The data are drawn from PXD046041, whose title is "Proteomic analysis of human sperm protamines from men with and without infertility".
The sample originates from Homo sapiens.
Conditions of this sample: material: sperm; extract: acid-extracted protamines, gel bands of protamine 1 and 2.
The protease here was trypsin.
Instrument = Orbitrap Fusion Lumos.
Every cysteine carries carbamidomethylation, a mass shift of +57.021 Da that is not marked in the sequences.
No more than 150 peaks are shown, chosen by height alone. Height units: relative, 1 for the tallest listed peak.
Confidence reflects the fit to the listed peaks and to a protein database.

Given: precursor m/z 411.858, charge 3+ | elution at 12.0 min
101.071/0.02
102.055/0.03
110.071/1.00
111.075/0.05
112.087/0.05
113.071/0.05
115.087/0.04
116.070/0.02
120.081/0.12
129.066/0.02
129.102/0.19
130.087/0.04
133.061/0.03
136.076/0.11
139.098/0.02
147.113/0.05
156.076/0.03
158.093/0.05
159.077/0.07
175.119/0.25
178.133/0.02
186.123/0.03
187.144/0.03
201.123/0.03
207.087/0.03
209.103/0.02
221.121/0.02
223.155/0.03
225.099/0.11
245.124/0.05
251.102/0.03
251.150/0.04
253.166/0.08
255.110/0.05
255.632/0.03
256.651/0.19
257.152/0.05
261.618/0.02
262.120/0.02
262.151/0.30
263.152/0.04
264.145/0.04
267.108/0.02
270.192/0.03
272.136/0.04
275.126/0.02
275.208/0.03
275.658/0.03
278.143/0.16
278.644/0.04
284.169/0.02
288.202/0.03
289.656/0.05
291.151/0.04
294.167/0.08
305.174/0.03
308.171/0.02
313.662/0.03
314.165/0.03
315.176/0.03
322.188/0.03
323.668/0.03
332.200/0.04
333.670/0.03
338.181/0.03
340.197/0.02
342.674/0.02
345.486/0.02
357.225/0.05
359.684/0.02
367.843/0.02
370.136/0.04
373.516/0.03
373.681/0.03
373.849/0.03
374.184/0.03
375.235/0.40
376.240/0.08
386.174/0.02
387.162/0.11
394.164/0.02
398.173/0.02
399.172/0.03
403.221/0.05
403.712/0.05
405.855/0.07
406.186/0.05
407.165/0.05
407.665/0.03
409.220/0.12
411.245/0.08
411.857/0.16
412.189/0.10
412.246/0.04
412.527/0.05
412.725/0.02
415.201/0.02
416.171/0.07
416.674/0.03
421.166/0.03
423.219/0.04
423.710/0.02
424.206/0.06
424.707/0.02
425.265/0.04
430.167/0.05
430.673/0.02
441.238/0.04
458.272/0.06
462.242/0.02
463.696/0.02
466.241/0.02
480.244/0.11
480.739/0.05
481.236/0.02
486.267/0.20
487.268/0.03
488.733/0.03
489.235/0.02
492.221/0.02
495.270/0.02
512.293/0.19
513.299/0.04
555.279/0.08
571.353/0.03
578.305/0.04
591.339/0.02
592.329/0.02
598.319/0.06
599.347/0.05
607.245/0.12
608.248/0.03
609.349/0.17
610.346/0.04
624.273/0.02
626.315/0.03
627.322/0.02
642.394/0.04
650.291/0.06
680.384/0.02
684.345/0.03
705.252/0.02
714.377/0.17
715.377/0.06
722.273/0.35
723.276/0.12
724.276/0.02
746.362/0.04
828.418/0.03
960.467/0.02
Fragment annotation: y1 = 175.119 | y2 = 262.151 | y3 = 375.235 | y4 = 512.293 | y4++ = 256.651 | y6 = 684.345 | y6++ = 342.674 | y7++ = 424.206 | y9+++ = 373.516 | b2 = 272.136 | b3 = 387.162 | b5 = 607.245 | b6 = 722.273 | b7++ = 430.167 | y1-NH3 = 158.093 | y2-NH3 = 245.124 | y3-H2O = 357.225 | y4-NH3 = 495.270 | y6-H2O++ = 333.670 | y7-H2O++ = 415.201 | b2-NH3 = 255.110 | b3-NH3 = 370.136 | b6-NH3 = 705.252 | b7-H2O++ = 421.166 | precursor-H2O+++ = 405.855 | precursor+++ = 411.857 | int(LS) = 201.123 | int(HL-CO) = 223.155 | int(HL) = 251.150 | int(HLS) = 338.181 | int(RDYG) = 492.221 | immonium H = 110.071 | immonium R-NH3 = 112.087 | immonium Y = 136.076 | immonium H iso1 = 111.075 | y4++ iso1 = 257.152 | y2 iso1 = 263.152 | y9+++ iso1 = 373.849 | y9+++ iso2 = 374.184 | y3 iso1 = 376.240 | precursor-H2O+++ iso1 = 406.186 | precursor+++ iso1 = 412.189 | precursor+++ iso2 = 412.527 | y7++ iso1 = 424.707 | b7++ iso1 = 430.673 | y4 iso1 = 513.299 | b5 iso1 = 608.248 | b6 iso1 = 723.276 | b6 iso2 = 724.276
Ranking: {"DRDYGDHLSR": "99%"}
Mods: none; Explained intensity: 52%; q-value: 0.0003